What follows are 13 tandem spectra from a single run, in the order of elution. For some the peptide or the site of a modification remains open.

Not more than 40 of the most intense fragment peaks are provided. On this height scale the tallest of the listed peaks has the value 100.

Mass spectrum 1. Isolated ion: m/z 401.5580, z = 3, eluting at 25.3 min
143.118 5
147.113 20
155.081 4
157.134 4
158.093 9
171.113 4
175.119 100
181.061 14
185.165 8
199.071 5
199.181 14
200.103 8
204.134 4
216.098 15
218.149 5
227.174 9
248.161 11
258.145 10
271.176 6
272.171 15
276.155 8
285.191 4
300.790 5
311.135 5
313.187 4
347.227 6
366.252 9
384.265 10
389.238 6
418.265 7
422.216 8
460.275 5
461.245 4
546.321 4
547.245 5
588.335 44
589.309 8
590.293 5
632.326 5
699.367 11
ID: KGQQENVAVTK as its M+1 isotope
Probability correct: 70%
Alternative assignments: LSEKIDQLEK, 10%
Different peptides fit this precursor.
Annotation for the first candidate: 147.113 y1, 248.161 y2, 418.265 y4, 347.227 y3

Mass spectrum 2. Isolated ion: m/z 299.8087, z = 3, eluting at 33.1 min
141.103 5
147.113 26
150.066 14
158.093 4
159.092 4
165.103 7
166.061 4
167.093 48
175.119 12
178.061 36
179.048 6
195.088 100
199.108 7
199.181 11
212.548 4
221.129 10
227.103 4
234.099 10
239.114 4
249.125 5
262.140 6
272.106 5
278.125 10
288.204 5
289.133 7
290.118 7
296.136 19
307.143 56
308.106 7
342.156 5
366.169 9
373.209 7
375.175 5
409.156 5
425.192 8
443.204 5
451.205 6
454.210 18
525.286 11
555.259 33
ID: FGHTFC(+57.02)K as its M+1 isotope
Probability correct: 99%
Bonds covered: 5 of 6
Annotation: 307.143 y2, 555.259 y4, 147.113 y1, 296.136 int(GHT), 454.210 y3, 278.125 int(GHT-H2O), 366.169 y6-H2O^2, 425.192 b4-H2O, 289.133 y2-H2O, 290.118 y2-NH3, 443.204 b4, 342.156 b3, 375.175 y6^2, 409.156 int(TFC(+57.02))

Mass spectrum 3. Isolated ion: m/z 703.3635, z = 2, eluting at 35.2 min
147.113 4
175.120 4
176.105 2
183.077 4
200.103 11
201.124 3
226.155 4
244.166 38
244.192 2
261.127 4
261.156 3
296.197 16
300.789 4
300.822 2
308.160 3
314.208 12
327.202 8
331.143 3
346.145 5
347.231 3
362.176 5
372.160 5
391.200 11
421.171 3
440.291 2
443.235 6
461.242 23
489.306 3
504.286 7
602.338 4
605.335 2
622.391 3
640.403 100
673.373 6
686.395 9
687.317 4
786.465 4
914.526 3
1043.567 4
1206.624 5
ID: AQYEQLAQK(+57.02)NR
Probability correct: 40%
Annotation: 200.103 b2, 673.373 y5, 1206.624 y9, 346.145 b3-NH3, 175.120 y1, 786.465 y6, 183.077 b2-NH3, 602.338 y4, 1043.567 y8, 914.526 y7

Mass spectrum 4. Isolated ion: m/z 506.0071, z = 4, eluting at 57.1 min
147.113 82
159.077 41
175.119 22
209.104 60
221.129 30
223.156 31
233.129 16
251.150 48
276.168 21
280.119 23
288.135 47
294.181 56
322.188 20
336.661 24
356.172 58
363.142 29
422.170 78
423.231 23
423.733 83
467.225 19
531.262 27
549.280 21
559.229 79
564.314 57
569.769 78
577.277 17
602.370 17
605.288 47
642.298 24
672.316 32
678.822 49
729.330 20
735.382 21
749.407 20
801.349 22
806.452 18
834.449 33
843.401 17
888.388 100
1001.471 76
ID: EGH(+57.02)PVTSEPSRPEPAVFK
Probability correct: 25%
Alternative assignments: (+57.02)-EGHPVTSEPSRPEPAVFK, 10%
Localization is not certain.
Annotation for the first candidate: 147.113 y1, 564.314 y10^2, 294.181 y2, 159.077 a2, 363.142 b3-H2O, 549.280 a5, 276.168 y2-H2O, 577.277 b5

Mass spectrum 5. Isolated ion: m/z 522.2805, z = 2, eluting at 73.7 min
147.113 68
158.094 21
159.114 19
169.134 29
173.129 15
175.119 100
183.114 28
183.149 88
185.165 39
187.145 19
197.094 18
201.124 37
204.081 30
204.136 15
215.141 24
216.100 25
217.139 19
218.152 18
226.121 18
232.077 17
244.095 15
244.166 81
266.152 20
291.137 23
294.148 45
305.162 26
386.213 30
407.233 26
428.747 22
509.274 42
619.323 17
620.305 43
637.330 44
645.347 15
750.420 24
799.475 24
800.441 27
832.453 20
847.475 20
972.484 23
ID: VN(-17.03)PIQGFSAK
Probability correct: 75%
Annotation: 147.113 y1, 294.148 b3, 637.330 y6, 620.305 y6-NH3, 509.274 y5, 201.124 y2-NH3, 407.233 b4, 750.420 y7, 266.152 a3, 847.475 y8, 197.094 b2, 218.152 y2, 619.323 y6-H2O

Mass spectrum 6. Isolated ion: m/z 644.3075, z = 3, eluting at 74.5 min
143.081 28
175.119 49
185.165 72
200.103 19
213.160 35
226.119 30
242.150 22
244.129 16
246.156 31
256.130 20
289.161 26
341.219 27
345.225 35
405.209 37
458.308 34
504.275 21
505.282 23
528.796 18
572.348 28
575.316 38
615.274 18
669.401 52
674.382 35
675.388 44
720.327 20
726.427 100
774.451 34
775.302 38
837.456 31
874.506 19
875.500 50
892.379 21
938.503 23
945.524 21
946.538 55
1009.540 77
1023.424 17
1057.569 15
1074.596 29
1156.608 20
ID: AADKDNC(+57.02)FATE(-18.01)GPNLVAR
Probability correct: 65%
Alternative assignments: AADKDNC(+57.02)FAT(-18.01)EGPNLVAR, 25%
Localization is not certain.
Taxon: Rattus norvegicus
Annotation for the first candidate: 726.427 y7, 1009.540 y10, 185.165 int(LV-CO), 669.401 y6, 175.119 y1, 775.302 b7, 213.160 int(LV), 345.225 y3, 458.308 y4, 246.156 y2, 837.456 y8, 572.348 y5, 143.081 b2, 938.503 y9, 1156.608 y11, 615.274 b6, 244.129 int(DK)

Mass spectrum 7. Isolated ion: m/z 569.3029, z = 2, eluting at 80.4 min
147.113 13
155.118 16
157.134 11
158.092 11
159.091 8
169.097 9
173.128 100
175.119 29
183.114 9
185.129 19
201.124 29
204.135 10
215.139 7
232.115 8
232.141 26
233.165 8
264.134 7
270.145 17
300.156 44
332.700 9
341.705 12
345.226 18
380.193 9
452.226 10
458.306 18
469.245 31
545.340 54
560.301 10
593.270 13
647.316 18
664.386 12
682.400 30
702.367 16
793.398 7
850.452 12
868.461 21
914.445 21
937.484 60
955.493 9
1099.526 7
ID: (+27.99)-QLEGHLSLGR
Probability correct: 85%
Bonds covered: 6 of 9
Taxon: Rattus norvegicus
Annotation: 545.340 y5, 300.156 int(LEG), 682.400 y6, 175.119 y1, 232.141 y2, 868.461 y8, 345.226 y3, 270.145 b2, 593.270 b5, 664.386 y6-H2O, 341.705 y6^2, 850.452 y8-H2O, 158.092 y1-NH3, 560.301 p-H2O^2, 332.700 y6-H2O^2

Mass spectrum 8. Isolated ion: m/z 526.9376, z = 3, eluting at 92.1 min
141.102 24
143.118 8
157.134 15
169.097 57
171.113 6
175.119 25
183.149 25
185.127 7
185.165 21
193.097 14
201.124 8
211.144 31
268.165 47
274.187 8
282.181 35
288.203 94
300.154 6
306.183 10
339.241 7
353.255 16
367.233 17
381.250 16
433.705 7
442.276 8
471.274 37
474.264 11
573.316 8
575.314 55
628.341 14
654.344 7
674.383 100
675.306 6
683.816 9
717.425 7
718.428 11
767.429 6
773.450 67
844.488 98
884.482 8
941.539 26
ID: VIQGSLDSLPQEVR and a potassium ion in place of a proton (+37.956 Da), position not fixed by the fragments
Probability correct: 40%
Annotation: 175.119 y1, 185.165 a2, 628.341 y5, 683.816 y12^2, 274.187 y2, 675.306 y12-NH3^2

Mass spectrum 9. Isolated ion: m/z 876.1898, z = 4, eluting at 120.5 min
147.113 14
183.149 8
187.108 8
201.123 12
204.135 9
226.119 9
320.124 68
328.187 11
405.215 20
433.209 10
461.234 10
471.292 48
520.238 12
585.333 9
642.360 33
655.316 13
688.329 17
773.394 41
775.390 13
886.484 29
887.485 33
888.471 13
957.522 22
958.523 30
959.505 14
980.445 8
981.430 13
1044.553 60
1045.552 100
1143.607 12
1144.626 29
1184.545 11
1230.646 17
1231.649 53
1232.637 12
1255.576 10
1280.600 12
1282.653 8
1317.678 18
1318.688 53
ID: VDLFYLHAPDHGTPIVETLQAC(+57.02)QQLH(+57.02)QEGK
Probability correct: 40%
Annotation: 773.394 b21^3, 959.505 b8, 147.113 y1, 888.471 b7, 655.316 y5, 328.187 b3, 1184.545 y9, 461.234 y4, 1255.576 y10, 204.135 y2, 187.108 a2

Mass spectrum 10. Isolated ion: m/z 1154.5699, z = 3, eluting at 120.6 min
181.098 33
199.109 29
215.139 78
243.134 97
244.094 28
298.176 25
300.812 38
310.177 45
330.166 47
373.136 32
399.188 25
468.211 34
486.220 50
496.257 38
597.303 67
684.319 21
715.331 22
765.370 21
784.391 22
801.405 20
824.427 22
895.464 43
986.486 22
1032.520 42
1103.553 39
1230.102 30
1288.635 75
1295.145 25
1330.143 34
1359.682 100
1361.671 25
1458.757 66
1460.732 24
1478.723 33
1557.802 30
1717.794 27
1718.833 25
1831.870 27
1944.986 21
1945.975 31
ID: IESSSPTVAEGQTLDLNC(+57.02)VVAGQAHAQVTWYK as its M+2 isotope
Probability correct: 99%
Bonds covered: 18 of 31
Taxon: Rattus norvegicus
Annotation: 1359.682 y12, 243.134 b2, 215.139 a2, 1288.635 y11, 597.303 y4, 1458.757 y13, 486.220 b5-H2O, 330.166 b3, 310.177 y2, 895.464 y7, 1032.520 y8, 1103.553 y9, 496.257 y3, 1330.143 y24^2, 1478.723 y27^2, 181.098 int(PT-H2O), 1945.975 y17 M+1, 1230.102 y22^2, 1557.802 y14, 199.109 int(PT), 1831.870 y16, 298.176 int(PTV), 399.188 b4-H2O, 824.427 y6, 684.319 b7-H2O, 1944.986 y17, 801.405 b8

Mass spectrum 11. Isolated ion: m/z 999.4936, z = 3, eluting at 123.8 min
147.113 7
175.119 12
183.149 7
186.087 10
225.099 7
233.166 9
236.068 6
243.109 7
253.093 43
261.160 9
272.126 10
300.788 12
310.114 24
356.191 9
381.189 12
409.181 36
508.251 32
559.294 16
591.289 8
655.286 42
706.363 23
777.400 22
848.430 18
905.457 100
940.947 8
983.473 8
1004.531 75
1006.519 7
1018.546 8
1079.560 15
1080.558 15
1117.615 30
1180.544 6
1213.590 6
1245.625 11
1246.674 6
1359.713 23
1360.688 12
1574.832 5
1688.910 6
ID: N(+0.98)HGVVM(+15.99)PDANKENTLNQLVGAAFGAAGQR
Probability correct: 95%
Bonds covered: 15 of 28
Taxon: Rattus norvegicus
Annotation: 905.457 y10, 1004.531 y11, 253.093 b2, 655.286 b6, 409.181 b4, 508.251 b5, 1117.615 y12, 310.114 b3, 1359.713 y14, 706.363 y7, 777.400 y8, 848.430 y9, 559.294 y6, 381.189 a4, 175.119 y1, 186.087 int(AN), 356.191 int(LNQ), 591.289 b6-CH4SO, 225.099 a2, 243.109 int(NQ), 1180.544 b11, 236.068 b2-NH3

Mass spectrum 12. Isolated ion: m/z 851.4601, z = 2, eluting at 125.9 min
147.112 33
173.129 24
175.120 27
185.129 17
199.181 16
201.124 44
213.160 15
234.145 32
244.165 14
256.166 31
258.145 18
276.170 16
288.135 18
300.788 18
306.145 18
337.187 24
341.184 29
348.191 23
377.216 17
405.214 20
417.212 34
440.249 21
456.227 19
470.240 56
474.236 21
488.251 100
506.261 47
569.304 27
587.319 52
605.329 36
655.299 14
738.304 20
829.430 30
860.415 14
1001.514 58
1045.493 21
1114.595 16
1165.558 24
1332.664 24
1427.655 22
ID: AAILSMLPEEEVAVTK as its M+1 isotope
Probability correct: 80%
Annotation: 1001.514 y9, 587.319 b6, 147.112 y1, 256.166 b3, 569.304 b6-H2O, 1332.664 y12, 1114.595 y10

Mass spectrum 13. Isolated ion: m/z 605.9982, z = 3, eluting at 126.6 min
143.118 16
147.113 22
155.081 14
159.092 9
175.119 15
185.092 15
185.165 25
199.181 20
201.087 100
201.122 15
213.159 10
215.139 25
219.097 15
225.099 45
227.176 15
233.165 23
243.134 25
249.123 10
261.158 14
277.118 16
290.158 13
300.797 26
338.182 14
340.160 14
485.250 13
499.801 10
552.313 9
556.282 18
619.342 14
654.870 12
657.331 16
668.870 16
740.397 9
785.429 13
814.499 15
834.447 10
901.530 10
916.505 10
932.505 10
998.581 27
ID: HSLFATKPGGGALVFLEA as its M+1 isotope
Probability correct: 99%
Bonds covered: 9 of 17
Taxon: Rattus norvegicus
Annotation: 201.087 y2-H2O, 225.099 b2, 556.282 b5, 657.331 b6, 668.870 b14^2, 219.097 y2, 619.342 b13^2, 338.182 b3, 340.160 int(PGGGA), 485.250 b4, 785.429 b7

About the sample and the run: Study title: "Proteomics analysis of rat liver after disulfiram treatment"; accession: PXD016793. Sample: Rattus norvegicus. Recorded for this sample: strain: Sprague-Dawley; material: liver; treatment: disulfiram; dose: 100 mg/kg body weight; medium: standard diet; time: 12 weeks. The protease here was trypsin. Spectra were recorded on Q Exactive using HCD fragmentation.